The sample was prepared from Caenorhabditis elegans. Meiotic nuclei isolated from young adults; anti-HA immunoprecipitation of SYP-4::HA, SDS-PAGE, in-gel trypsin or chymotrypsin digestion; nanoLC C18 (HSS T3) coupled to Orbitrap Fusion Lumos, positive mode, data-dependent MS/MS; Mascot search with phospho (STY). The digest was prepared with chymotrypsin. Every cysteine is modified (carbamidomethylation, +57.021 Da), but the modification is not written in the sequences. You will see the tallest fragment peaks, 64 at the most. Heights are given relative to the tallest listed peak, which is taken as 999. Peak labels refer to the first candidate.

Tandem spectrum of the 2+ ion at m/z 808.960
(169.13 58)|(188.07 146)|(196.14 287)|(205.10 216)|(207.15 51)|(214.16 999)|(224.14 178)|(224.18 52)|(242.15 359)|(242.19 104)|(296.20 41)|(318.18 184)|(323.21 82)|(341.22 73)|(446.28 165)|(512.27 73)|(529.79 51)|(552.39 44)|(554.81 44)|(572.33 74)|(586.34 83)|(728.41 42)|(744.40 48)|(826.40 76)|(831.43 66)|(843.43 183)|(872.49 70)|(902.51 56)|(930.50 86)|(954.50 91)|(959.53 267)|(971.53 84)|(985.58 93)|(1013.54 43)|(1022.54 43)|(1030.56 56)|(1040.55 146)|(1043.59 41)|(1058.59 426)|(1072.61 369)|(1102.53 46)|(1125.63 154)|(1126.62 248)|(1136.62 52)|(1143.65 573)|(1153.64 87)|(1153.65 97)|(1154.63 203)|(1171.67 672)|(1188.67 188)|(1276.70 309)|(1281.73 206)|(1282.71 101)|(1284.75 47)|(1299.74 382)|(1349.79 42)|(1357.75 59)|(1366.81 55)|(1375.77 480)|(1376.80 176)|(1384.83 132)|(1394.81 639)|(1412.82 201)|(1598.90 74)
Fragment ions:
y1: 205.10
a2: 214.16
b2-H2O: 224.14
b2: 242.15
internal IK: 242.19
y2: 318.18
b3-H2O: 323.21
b3: 341.22
y3: 446.28
y10-H2O++: 586.34
b7: 728.41
b8-NH3: 826.40
b8: 843.43
y7-NH3: 872.49
b9-NH3: 954.50
b9: 971.53
b10-H2O: 1040.55
b11-H2O: 1153.64
b11-NH3: 1154.63
y10-H2O: 1171.67
y11: 1276.70
b12-H2O: 1281.73
b12-NH3: 1282.71
b12: 1299.74
y12-H2O: 1357.75
y12: 1375.77
a13: 1384.83
b13-H2O: 1394.81
b13: 1412.82
First choice: QIVSGSRDKSIKLW (99%)
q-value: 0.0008
Source protein: Small ribosomal subunit protein RACK1 (rack-1, Q21215)
Protein positions: 125-138
Protein's organism: Caenorhabditis elegans
Observed mass: 1615.905 Da
Order taken from the database: Q1-I2, S4-R7, S10-I11